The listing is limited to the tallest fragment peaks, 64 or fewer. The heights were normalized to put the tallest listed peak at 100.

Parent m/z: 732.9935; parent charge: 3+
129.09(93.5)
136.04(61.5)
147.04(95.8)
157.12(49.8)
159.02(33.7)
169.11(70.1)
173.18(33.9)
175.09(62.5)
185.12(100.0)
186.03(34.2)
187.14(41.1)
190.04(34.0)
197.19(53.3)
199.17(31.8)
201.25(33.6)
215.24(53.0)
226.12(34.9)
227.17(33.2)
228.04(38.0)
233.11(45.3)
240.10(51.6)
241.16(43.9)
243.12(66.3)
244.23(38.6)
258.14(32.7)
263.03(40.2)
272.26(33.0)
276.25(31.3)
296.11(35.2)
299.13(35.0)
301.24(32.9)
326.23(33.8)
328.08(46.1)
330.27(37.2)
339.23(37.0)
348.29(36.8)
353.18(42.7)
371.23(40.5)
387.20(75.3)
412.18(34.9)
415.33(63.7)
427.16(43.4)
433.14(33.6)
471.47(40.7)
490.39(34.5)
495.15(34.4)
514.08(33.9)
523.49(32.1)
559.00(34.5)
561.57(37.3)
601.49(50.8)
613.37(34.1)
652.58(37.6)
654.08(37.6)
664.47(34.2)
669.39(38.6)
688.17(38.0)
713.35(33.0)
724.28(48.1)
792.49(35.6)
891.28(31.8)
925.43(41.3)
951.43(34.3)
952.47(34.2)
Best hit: none found

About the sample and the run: Sample: Mus musculus. The instrument was Orbitrap Fusion Lumos. Fragments were measured at unit resolution, so match them within 0.5 m/z.